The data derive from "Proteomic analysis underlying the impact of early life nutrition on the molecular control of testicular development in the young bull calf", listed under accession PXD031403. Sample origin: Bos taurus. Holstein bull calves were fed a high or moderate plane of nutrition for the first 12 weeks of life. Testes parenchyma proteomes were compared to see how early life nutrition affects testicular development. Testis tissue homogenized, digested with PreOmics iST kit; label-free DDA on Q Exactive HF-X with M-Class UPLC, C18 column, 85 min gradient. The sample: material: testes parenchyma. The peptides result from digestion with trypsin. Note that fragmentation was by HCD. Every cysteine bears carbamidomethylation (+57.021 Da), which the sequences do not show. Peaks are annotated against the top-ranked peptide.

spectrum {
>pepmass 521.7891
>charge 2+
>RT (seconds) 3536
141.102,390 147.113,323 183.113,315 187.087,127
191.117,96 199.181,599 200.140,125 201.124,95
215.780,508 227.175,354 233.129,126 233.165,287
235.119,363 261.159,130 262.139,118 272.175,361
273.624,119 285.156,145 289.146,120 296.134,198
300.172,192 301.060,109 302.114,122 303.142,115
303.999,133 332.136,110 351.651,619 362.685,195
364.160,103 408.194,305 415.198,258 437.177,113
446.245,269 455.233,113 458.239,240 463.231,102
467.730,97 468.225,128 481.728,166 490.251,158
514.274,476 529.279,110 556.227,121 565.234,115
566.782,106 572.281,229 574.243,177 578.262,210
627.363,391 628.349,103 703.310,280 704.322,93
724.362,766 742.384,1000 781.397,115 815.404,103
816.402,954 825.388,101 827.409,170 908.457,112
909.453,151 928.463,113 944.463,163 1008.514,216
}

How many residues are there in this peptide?
Number of residues: 9.

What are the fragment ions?
458.239 y4+; 572.281 y5+; 703.310 y6+; 816.402 y7+; 227.175 b2+; 199.181 a2+

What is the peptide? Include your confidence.
LILMNPEGR (99%)
Another precursor seems to contribute: HPDSHQLFIGNLPHEVDK/4 at m/z 521.51, with 147.113 y1+; 235.119 b2+; 262.139 y2+; 437.177 b4+; 490.251 y4+; 724.362 y6+; 1008.514 y9+